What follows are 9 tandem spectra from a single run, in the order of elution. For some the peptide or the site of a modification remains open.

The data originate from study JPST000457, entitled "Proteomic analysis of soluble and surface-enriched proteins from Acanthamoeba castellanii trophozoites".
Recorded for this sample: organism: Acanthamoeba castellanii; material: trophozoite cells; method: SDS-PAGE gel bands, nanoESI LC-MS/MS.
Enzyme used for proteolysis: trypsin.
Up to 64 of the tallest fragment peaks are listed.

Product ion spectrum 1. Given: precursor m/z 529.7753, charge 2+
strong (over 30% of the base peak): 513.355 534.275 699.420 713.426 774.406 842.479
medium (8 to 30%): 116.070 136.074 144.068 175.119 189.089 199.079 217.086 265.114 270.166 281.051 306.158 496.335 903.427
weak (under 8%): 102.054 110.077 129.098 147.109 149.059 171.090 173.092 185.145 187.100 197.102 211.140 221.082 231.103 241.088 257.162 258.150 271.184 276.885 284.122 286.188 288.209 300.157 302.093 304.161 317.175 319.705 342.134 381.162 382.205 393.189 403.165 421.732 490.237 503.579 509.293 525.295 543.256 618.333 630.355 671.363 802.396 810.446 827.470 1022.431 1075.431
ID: DTE[Methyl]GEPLKR
Chance of being right: 80%
Other possibilities: other (prob. 20%)
Interpreted peaks:
102.054  imm E
175.119  y1+
189.089  a2+
217.086  b2+
286.188  y2-NH3+
342.134  b3-H2O+
496.335  y4-NH3+
513.355  y4+
699.420  y6+
842.479  y7+

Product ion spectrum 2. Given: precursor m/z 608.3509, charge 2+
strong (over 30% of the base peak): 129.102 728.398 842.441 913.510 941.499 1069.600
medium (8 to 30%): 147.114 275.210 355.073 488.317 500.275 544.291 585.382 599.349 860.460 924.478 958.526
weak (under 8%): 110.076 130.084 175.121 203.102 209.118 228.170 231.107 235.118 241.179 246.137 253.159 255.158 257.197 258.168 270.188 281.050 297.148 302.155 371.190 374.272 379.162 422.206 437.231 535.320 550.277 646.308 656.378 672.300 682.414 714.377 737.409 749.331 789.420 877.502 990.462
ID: unknown

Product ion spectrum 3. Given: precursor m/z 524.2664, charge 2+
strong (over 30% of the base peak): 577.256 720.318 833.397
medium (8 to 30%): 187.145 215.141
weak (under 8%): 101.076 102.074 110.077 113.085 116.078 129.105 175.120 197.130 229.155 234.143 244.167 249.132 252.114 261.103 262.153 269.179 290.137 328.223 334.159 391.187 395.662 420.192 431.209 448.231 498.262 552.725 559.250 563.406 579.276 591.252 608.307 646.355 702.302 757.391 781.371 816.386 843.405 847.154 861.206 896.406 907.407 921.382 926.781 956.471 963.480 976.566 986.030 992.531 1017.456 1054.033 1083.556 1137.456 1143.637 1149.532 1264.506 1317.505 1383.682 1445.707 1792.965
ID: TLLE[Methyl]GEESR
Chance of being right: 90%
Error: -5.9 ppm
Explained intensity: 75%
Interpreted peaks:
175.120  y1+
187.145  a2+
197.130  b2-H2O+
215.141  b2+
262.153  y2+
328.223  b3+
391.187  y3+
559.250  y5-H2O+
577.256  y5+
702.302  y6-H2O+
720.318  y6+
816.386  y7-NH3+
833.397  y7+

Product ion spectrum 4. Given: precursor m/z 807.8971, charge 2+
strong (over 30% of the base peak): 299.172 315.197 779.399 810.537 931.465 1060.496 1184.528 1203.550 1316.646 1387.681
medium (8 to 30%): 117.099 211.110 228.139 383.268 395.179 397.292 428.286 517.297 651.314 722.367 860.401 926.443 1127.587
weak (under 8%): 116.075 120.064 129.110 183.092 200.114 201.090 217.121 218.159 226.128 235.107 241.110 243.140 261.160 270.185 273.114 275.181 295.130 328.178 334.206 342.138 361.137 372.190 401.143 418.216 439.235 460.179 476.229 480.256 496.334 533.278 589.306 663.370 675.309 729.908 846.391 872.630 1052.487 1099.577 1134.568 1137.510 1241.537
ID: VQALE[Methyl]EANNDLE[Methyl]NK
Chance of being right: 80%
Other possibilities: VQALE[Methyl]EANND[Methyl]LENK (prob. 10%)
Interpreted peaks for the first candidate:
201.090  internal EA
211.110  b2-NH3+
228.139  b2+
261.160  y2+
299.172  b3+
517.297  y4+
860.401  y7+
931.465  y8+
1060.496  y9+
1203.550  y10+
1316.646  y11+
1387.681  y12+

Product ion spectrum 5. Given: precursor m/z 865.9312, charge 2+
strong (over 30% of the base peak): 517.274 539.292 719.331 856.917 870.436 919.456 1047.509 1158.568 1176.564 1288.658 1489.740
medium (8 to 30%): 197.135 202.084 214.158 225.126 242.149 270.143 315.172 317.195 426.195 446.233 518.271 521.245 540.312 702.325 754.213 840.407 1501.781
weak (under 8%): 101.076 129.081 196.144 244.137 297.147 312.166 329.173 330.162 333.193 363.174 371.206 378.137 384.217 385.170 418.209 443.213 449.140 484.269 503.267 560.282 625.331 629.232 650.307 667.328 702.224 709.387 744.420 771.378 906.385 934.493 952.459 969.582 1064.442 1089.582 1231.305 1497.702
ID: QISNLQQSISDAEQR[Methyl]
Chance of being right: 70%
Other possibilities: QISNLQQSISDAE[Methyl]QR (prob. 20%)
Interpreted peaks for the first candidate:
202.084  internal SN
214.158  a2+
225.126  b2-NH3+
242.149  b2+
317.195  y2+
426.195  b4-NH3+
446.233  y3+
517.274  y4+
539.292  b5-NH3+
667.328  b6-NH3+
719.331  y6+
856.917  prec-H2O++
919.456  y8+
1047.509  y9+
1288.658  y11+
1489.740  y13+

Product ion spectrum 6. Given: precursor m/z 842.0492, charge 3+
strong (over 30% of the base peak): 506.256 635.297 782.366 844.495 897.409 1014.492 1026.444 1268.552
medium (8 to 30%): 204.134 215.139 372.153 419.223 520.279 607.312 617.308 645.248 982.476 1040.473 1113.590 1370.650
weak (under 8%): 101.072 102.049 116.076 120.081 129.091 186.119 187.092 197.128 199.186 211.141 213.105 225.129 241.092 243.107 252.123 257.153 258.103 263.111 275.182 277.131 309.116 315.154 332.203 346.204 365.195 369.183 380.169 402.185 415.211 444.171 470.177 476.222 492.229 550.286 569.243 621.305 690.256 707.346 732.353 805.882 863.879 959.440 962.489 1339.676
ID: E[Methyl]IETYHNLLEGGQEDFESSGAGK
Chance of being right: 70%
Other possibilities: EIE[Methyl]TYHNLLEGGQEDFESSGAGK (prob. 15%); other (prob. 15%)
Interpreted peaks for the first candidate:
101.072  imm Q
120.081  imm F
204.134  y2+
243.107  internal GGQ
257.153  b2+
365.195  internal HNL
372.153  internal EGGQ
419.223  y5+
506.256  y6+
569.243  y11-NH3++
635.297  y7+
782.366  y8+
805.882  b14-NH3++
897.409  y9+
1014.492  b8+
1026.444  y10+
1268.552  y13+
1370.650  b12+

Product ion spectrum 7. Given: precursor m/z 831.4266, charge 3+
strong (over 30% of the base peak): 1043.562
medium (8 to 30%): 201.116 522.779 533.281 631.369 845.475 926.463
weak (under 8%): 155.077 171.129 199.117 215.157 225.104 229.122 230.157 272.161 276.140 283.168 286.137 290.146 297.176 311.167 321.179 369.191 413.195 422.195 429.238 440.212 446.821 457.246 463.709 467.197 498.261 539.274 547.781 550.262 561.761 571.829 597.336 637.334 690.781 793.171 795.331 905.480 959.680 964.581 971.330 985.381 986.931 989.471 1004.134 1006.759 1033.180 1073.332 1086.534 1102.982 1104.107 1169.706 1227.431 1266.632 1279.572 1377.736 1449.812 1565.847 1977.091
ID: DIGPGVYDIHSPVVPTVDEIVE[Methyl]K
Chance of being right: 35%
Other possibilities: other (prob. 65%)
Interpreted peaks:
229.122  b2+
272.161  y2-H2O+
286.137  b3+
440.212  b5+
539.274  b6+
571.829  y10++
631.369  y5+
845.475  y7+
1043.562  y9+

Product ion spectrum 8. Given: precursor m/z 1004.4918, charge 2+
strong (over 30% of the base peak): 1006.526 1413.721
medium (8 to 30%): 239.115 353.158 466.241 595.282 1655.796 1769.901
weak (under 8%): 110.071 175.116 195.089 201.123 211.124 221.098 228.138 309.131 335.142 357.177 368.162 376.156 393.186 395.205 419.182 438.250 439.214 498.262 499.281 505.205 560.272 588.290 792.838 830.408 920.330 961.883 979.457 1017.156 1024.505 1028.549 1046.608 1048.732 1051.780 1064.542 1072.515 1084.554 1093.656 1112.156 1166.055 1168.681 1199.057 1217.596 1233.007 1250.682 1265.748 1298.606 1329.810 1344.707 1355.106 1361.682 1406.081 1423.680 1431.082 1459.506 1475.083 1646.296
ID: THNLEPYFE[Methyl]SFINNLR
Chance of being right: 35%
Other possibilities: other (prob. 65%)
Interpreted peaks:
110.071  imm H
175.116  y1+
239.115  b2+
335.142  b3-H2O+
353.158  b3+
357.177  internal NLE
466.241  b4+
595.282  b5+
1006.526  y8+
1413.721  y11+
1769.901  y14+

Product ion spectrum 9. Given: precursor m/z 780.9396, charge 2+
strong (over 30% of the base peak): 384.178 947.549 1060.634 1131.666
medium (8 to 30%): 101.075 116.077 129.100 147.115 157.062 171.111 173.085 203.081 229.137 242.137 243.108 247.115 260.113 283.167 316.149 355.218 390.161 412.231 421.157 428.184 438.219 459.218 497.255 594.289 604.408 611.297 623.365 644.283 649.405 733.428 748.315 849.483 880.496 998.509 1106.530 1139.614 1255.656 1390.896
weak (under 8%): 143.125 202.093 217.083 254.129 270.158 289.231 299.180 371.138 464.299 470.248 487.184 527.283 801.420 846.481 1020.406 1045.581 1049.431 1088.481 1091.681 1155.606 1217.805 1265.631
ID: VAGTTALLNALE[Methyl]FVK
Chance of being right: 30%
Other possibilities: other (prob. 70%)
Interpreted peaks:
129.100  y1-H2O+
147.115  y1+
171.111  b2+
947.549  y8+
1060.634  y9+
1131.666  y10+